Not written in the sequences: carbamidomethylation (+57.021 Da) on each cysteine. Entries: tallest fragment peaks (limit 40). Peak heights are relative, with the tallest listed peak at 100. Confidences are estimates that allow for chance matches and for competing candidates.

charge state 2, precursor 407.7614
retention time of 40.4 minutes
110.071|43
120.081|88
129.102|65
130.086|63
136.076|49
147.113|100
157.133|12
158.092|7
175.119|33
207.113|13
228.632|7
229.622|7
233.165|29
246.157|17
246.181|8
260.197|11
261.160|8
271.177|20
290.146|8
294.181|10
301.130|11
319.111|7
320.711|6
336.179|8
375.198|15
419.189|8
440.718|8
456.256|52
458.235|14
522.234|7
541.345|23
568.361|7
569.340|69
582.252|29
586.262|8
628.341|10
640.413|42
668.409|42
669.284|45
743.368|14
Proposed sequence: AIRDIVK
Confidence: 0.80
Annotation: 147.113 y1+; 246.181 y2+; 456.256 b4+; 228.632 b4++; 569.340 b5+; 668.409 b6+; 129.102 y1-H2O+; 130.086 y1-NH3+; 157.133 a2+; 541.345 a5+; 640.413 a6+

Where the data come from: Digested with trypsin. Tandem mass spectra were obtained on Orbitrap Exploris 480 by means of HCD fragmentation.